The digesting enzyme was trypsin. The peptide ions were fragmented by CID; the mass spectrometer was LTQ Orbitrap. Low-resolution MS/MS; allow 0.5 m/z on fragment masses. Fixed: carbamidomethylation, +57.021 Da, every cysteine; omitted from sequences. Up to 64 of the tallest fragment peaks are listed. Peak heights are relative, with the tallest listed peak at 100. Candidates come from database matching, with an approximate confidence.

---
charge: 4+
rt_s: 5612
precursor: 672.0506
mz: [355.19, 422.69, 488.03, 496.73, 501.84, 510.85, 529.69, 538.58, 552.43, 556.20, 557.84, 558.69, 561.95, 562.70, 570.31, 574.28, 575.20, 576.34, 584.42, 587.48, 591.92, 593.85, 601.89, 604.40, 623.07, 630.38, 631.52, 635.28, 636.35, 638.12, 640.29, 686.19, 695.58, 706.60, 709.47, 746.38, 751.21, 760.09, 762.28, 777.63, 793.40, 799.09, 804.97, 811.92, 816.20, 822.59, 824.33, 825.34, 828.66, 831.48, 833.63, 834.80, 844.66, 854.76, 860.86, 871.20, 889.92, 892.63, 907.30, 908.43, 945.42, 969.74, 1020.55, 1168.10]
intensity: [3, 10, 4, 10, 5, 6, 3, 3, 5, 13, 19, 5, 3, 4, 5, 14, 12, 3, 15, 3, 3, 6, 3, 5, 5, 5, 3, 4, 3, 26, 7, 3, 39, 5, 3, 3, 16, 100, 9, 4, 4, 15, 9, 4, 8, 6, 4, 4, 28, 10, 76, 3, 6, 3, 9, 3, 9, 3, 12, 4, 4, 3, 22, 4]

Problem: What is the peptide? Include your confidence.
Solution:
1) DSAQKDDM(+15.99)IFEDCGNVPSELKDR (near certain, 99%)

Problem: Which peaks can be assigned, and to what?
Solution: 422.69 -> y7++, 556.20 -> y14+++, 557.84 -> y10++, 584.42 -> b10++, 638.12 -> y11++, 695.58 -> y12++, 760.09 -> y13++ or b7+, 762.28 -> y19+++, 804.97 -> y20+++, 828.66 -> y21+++, 833.63 -> y14++, 889.92 -> y15++, 907.30 -> b8+, 908.43 -> b8+ M+1, 1020.55 -> b9+

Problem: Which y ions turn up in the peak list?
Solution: y7, y10, y11, y12, y14, y15, y19, y20 and y21.

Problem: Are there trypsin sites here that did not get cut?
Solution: Cleavage did not occur after K5 and K21; the total is 2.